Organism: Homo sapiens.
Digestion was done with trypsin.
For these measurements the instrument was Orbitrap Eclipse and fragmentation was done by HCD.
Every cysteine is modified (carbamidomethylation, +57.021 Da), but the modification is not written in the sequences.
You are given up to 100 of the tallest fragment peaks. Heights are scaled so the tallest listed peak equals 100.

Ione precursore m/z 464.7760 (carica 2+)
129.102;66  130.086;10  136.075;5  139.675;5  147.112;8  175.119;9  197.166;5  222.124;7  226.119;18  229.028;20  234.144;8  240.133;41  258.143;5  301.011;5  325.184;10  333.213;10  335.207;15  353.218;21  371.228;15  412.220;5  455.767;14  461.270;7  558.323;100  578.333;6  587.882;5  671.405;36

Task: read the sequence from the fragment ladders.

Charge 2+ and m/z 464.7760 put the neutral mass of the precursor at 927.537 Da.

y ions: C-terminus first, starting mass water plus a proton (19.018):
y1 147.112: +128.094 = K
y2 234.144: +87.032 = S
y3 333.213: +99.069 = V
y4 461.270: +128.057 = Q
y5 558.323: +97.053 = P
y6 671.405: +113.082 = L/I
Whole peptide (MH+) minus the last y ion: 257.14 = maybe E + K, or R + T; order not shown

b ladder, read from the N-terminal end, beginning with a proton (1.007):
b2 258.143: +257.136 = maybe A + W, or E + K, or R + T; order not shown
b3 371.228: +113.085 = L/I

Partial sequence: <257.136>LPQVSK. Leu and Ile weigh the same, so both are written L.

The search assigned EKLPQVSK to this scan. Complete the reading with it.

EK accounts for the 257.136 gap (calc. 257.138).
Its calculated mass is 927.539 Da, and the precursor gives 927.537.

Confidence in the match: 99%
Ion assignments: y1 147.11, y2 234.14, y3 333.21, y4 461.27, y5 558.32, y6 671.41, b2 258.14, b3 371.23, y1-H2O 129.10, y1-NH3 130.09, b2-H2O 240.13, b3-H2O 353.22, b5-H2O 578.33, precursor-H2O++ 455.77, internal PQ 226.12, internal PQV 325.18, internal PQVS 412.22